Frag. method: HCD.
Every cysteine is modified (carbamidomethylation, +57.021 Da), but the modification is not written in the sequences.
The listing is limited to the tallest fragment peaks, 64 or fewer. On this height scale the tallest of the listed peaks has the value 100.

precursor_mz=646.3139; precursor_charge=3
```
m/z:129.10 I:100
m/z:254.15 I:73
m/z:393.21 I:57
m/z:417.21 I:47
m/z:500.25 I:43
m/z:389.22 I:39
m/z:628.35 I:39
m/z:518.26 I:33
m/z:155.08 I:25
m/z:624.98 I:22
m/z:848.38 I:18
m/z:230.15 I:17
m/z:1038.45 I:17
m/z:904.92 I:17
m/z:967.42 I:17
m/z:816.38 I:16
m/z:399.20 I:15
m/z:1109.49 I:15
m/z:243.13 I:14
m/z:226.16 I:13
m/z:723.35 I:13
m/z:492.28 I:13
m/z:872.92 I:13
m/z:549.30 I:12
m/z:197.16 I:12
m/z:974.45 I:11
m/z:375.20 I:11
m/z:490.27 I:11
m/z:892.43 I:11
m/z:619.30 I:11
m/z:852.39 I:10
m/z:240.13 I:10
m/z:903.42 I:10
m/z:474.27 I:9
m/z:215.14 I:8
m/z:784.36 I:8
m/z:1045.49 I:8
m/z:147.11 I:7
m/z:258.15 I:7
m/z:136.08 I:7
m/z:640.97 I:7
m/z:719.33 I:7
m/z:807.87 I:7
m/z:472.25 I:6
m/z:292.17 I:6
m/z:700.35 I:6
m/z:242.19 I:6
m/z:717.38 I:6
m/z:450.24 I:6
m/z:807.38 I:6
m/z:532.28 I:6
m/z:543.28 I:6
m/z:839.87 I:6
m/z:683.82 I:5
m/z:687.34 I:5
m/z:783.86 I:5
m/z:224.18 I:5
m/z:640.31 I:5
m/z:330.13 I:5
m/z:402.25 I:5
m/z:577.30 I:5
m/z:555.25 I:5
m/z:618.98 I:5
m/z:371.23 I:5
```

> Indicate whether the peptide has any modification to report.
Yes, the peptide has oxidation on M16.

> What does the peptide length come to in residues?
17 amino acid residues.

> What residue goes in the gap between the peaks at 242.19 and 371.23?
The gap amounts to 129.04; the matching residue is glutamate (E) at residue mass 129.04.

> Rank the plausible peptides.
KLEEAEKAADESERGM(+15.99)K (very high)

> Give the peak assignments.
mz,ion
147.11,y1
723.35,y6
852.39,y7
967.42,y8
1038.45,y9
1109.49,y10
555.25,y10++
619.30,y11++
683.82,y12++
719.33,y13++
783.86,y14++
848.38,y15++
904.92,y16++
242.19,b2
371.23,b3
700.35,b6
450.24,b8++
543.28,b10++
129.10,y1-H2O
230.15,y2-CH4SO
903.42,y8-CH4SO
974.45,y9-CH4SO
1045.49,y10-CH4SO
687.34,y13-CH4SO++
816.38,y15-CH4SO++
839.87,y15-NH3++
872.92,y16-CH4SO++
224.18,b2-H2O
624.98,precursor-CH4SO+++
640.31,precursor-H2O+++
784.36,y14++ M+1

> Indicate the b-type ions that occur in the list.
b2, b3, b6, b8 and b10.

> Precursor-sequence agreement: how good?
The theoretical value, m/z 646.3142, yields a relative error of -0.5 ppm.

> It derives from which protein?
Tropomyosin beta chain (TPM2, P07951), residues 112 to 128; number of other genes with the same peptide: 3.

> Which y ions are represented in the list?
y1, y6, y7, y8, y9, y10, y11, y12, y13, y14, y15 and y16.